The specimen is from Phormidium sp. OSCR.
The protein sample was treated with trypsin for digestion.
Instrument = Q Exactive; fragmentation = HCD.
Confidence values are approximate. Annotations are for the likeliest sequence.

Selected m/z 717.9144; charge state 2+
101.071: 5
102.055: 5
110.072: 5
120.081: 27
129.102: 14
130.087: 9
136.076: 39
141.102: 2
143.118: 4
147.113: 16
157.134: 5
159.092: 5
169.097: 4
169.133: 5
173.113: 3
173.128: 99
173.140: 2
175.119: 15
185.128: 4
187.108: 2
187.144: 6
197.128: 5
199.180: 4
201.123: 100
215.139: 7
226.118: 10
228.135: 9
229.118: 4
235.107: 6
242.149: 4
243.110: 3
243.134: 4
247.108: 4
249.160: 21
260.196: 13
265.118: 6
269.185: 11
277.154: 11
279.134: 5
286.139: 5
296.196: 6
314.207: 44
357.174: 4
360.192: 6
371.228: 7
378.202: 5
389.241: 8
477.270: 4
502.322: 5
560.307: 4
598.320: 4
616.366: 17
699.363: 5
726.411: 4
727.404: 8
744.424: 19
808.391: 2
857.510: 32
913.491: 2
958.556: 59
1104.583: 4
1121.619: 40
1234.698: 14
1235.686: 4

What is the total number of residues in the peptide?
12 amino acid residues.

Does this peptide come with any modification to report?
Yes, this peptide carries deamidation on Q10.

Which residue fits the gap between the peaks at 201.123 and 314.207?
The match is leucine or isoleucine (L/I): gap 113.084, residue mass 113.084.

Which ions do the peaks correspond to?
y1: 147.113
y2: 260.196
y3: 389.241
y4: 502.322
y5: 616.366
y6: 744.424
y7: 857.510
y8: 958.556
y9: 1121.619
y10: 1234.698
b2: 201.123
b3: 314.207
b4: 477.270
y1-H2O: 129.102
y1-NH3: 130.087
y3-H2O: 371.228
y6-NH3: 727.404
y9-NH3: 1104.583
b3-H2O: 296.196
b5-H2O: 560.307
a2: 173.128
int TL-CO: 187.144
int TL-H2O: 197.128
int TL: 215.139
int NL: 228.135
int LQ: 242.149
int QN: 243.110
int LQ[Deamidated]: 243.134
int YT-H2O: 247.108
int LY-CO: 249.160
int YT: 265.118
int LY: 277.154
int NLQ[Deamidated]: 357.174
int LYT-H2O: 360.192
int LYT: 378.202
immonium Q: 101.071
immonium Y: 136.076

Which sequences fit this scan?
SLLYTLQNLQ[Deamidated]LK
Match confidence: near certain, 98%
Lower-ranked matches: none

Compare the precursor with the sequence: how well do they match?
Calculated m/z: 717.9138; error: +0.9 ppm.

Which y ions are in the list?
y1, y2, y3, y4, y5, y6, y7, y8, y9 and y10.